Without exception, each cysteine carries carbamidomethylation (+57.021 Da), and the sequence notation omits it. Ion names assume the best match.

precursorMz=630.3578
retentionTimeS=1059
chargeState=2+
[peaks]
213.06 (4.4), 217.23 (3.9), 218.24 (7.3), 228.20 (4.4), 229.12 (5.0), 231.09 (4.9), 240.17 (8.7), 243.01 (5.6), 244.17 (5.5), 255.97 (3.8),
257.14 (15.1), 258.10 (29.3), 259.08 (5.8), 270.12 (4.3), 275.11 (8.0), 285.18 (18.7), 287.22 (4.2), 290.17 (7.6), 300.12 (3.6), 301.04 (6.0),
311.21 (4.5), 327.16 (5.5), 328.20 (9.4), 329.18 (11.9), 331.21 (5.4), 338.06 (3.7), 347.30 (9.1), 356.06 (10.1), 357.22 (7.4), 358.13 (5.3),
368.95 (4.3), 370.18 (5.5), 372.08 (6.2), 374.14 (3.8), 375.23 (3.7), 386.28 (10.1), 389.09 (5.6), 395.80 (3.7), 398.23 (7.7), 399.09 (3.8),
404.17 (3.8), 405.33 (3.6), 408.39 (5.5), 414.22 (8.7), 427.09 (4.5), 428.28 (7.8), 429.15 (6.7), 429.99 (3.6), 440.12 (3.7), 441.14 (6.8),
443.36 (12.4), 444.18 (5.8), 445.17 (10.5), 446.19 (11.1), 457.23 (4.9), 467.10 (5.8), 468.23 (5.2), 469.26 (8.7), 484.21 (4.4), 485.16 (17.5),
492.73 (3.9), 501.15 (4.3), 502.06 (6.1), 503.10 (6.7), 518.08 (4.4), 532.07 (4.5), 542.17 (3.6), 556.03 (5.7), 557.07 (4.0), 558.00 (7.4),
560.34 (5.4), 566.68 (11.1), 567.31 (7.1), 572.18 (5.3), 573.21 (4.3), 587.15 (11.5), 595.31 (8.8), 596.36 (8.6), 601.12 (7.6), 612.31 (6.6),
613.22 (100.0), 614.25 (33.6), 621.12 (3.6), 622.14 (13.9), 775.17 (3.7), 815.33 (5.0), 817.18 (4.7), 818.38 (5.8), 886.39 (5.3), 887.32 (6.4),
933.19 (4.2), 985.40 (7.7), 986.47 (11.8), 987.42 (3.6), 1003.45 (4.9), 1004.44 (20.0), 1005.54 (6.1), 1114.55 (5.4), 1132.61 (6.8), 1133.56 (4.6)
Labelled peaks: 275.11 y2 +QK; 374.14 y3 +V; 445.17 y4 +A; 560.34 y5 +D; 1003.45 y10; 257.14 b2 +KK; 328.20 b3 +A; 815.33 b8; 886.39 b9 +A; 258.10 y2-NH3; 986.47 y10-NH3; 1114.55 y11-NH3; 240.17 b2-NH3; 311.21 b3-NH3; 612.31 b6-NH3; 229.12 a2; 300.12 a3; 622.14 precursor-NH3^2; 987.42 y10-NH3 iso1
Sequences that fit:
1. KKADSVADAVQK	good, 90%
Modifications: none
Error: +10.3 ppm
Explained intensity: 20%
Bonds covered: 6 of 11
Observed mass: 1258.701 Da

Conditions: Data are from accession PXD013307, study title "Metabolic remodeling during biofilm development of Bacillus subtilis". Source organism: Bacillus subtilis subsp. subtilis NCIB 3610 = ATCC 6051 = DSM 10. Time-resolved study of metabolic remodeling during pellicle biofilm development in Bacillus subtilis, combining metabolomics, transcriptomics and proteomics. Biofilm cells were sampled at time points from 8 to 32 hours of growth; these runs are proteomic analyses of late biofilm time points. Digestion enzyme: trypsin. Fragmentation technique: HCD. Low-resolution MS/MS; allow 0.5 m/z on fragment masses.